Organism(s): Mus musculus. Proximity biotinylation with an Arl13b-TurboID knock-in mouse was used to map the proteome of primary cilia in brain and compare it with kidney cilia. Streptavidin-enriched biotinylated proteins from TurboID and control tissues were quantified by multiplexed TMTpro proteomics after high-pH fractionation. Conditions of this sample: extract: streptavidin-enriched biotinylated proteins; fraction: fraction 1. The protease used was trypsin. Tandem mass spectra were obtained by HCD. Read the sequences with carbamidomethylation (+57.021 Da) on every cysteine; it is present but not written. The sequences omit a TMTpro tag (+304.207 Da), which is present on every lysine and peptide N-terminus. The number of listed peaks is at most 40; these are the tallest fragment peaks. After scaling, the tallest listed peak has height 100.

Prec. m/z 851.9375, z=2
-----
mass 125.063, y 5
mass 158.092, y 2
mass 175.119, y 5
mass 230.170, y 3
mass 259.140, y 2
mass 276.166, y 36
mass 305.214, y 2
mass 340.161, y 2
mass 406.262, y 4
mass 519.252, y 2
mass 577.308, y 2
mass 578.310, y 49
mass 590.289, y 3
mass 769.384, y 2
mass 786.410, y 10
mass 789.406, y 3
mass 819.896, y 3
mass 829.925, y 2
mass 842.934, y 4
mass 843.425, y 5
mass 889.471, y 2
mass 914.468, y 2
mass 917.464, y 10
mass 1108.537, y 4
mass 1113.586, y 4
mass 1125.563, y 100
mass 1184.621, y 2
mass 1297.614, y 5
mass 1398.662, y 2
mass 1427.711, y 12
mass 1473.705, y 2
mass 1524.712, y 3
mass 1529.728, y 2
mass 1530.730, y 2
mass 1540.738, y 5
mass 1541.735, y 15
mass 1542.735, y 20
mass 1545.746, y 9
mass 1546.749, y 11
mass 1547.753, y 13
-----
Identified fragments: y1 175.119, y2 276.166, y4 519.252, y5 590.289, y7 786.410, y8 914.468, y10 1125.563, y12 1297.614, b1 406.262, b3 578.310, b5 789.406, b6 917.464, b8 1113.586, b9 1184.621, b11 1427.711, y1-17 158.092, y2-17 259.140, y7-17 769.384, y10-17 1108.537, a6 889.471, precursor-18(2+) 842.934, precursor-17(2+) 843.425, int(PNQ) 340.161, whole tag 305.214
Candidate peptides: {"TGDPNQPVAQDTR": 0.99}
Elemental formula: C64[13C]7H116N20[15N]2O26; Theoretical neutral mass: 1701.8607 Da; Mass error: -0.1 ppm; Cleavages seen: 8 of 12; Observed mass: 1701.860 Da